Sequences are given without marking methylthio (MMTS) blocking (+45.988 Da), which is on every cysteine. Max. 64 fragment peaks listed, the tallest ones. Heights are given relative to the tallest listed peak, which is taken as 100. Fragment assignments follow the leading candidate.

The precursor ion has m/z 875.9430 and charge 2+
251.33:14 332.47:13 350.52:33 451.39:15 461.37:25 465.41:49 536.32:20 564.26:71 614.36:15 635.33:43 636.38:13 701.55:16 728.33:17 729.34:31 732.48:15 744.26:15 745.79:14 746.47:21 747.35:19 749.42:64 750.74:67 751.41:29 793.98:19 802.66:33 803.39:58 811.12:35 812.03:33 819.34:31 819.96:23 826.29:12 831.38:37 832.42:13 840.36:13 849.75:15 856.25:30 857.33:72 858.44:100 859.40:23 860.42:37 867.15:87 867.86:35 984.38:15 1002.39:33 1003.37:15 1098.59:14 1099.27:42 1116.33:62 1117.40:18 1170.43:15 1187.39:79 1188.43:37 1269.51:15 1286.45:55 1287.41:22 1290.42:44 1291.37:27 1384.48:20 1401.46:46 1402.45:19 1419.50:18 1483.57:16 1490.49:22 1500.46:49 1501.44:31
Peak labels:
1002.39: y9+
1116.33: y10+ +N
1187.39: y11+ +A
1286.45: y12+ +V
1401.46: y13+ +D
1500.46: y14+ +V
750.74: y14++
819.34: y15++ +H
564.26: b5+
635.33: b6+ +A
749.42: b7+ +N
1290.42: b12+
1419.50: b13+ +E
1490.49: b14+ +A
745.79: b14++
984.38: y9-H2O+
1170.43: y11-NH3+
1269.51: y12-NH3+
1384.48: y13-NH3+
1483.57: y14-NH3+
536.32: a5+
867.15: prec-H2O++
636.38: b6+ iso1
1003.37: y9+ iso1
1117.40: y10+ iso1
1188.43: y11+ iso1
1287.41: y12+ iso1
1291.37: b12+ iso1
1402.45: y13+ iso1
1501.44: y14+ iso1
Likeliest peptide: IHVDVANKPSNDEANK
Confidence: high
PTMs: none
Molecular formula: C73H119N23O27
Intensity explained: 52%
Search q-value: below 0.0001
Precursor neutral mass: 1749.871 Da

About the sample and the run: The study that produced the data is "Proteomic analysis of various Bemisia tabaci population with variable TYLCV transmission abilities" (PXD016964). Sample from Bemisia tabaci. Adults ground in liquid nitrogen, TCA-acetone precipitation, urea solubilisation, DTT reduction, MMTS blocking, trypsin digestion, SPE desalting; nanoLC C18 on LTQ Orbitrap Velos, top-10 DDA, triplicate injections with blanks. Sample conditions: material: whole adult insects; medium: cotton seedlings. Digestion enzyme: trypsin. Source instrument: LTQ Orbitrap Velos. MS2 resolution: low (0.5 m/z tolerance).